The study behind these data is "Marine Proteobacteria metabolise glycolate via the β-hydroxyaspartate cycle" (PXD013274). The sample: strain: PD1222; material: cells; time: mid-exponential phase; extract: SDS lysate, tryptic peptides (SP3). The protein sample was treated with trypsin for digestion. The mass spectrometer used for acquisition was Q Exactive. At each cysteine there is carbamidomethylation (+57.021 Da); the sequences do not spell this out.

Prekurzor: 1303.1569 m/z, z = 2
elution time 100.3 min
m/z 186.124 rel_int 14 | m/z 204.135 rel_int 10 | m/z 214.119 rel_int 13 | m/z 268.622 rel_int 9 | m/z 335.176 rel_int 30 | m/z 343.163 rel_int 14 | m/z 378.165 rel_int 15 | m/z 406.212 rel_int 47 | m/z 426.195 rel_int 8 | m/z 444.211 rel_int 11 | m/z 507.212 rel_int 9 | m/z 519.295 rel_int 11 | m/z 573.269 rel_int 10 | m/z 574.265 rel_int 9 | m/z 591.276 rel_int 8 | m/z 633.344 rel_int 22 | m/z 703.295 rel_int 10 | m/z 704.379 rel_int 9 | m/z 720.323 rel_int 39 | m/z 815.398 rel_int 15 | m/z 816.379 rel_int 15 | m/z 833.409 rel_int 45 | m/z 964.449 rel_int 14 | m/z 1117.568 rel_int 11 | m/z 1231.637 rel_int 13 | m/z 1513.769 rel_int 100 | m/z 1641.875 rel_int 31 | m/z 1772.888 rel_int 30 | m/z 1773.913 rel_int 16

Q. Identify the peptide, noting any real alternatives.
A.
- NVETFEIMKPADIGLNEANIAMGK	0.99

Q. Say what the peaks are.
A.
mz,ion
204.135,y2
335.176,y3
406.212,y4
519.295,y5
633.344,y6
704.379,y7
1117.568,y11
1513.769,y15
1641.875,y16
214.119,b2
343.163,b3
444.211,b4
591.276,b5
720.323,b6
833.409,b7
964.449,b8
1772.888,b16
426.195,b4-H2O
573.269,b5-H2O
703.295,b6-NH3
815.398,b7-H2O
816.379,b7-NH3
186.124,a2
378.165,ETF internal
507.212,ETFE internal

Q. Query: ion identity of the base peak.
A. That peak, m/z 1513.769, is y15: the last 15 residues (PADIGLNEANIAMGK), charge 1+.

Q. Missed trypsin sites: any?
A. There are none.

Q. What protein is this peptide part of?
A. 2-isopropylmalate synthase (leuA, A1B9A2), residues 308 to 331.

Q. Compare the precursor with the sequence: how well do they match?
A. theoretical_mz=1303.1537; error=+2.5 ppm.